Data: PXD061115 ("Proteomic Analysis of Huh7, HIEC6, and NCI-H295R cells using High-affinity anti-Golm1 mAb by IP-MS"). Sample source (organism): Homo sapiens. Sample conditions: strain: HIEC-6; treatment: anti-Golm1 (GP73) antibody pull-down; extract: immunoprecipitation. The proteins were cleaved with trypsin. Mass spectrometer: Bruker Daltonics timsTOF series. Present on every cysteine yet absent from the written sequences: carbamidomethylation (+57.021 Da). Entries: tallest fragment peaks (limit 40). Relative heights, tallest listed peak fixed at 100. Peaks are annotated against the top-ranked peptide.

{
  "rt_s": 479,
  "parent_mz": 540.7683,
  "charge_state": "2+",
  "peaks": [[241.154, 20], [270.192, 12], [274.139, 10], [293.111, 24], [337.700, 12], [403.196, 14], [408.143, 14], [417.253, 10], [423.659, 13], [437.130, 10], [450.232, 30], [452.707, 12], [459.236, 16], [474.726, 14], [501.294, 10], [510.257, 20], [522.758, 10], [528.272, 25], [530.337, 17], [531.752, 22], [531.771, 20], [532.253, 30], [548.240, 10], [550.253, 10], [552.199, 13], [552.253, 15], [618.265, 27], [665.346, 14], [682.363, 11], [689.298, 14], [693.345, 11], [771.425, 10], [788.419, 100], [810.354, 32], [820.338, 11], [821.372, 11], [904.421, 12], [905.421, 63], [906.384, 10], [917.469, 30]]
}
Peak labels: 293.11 (b2), 417.25 (y3), 450.23 (y7-H2O^2), 459.24 (y7^2), 530.34 (y4), 532.25 (parent-NH3^2), 788.42 (y6), 917.47 (y7)
Candidate: YEEEINKR
How sure: low, 45%
Close rivals: YEDE(me)INKR (very low, 10%)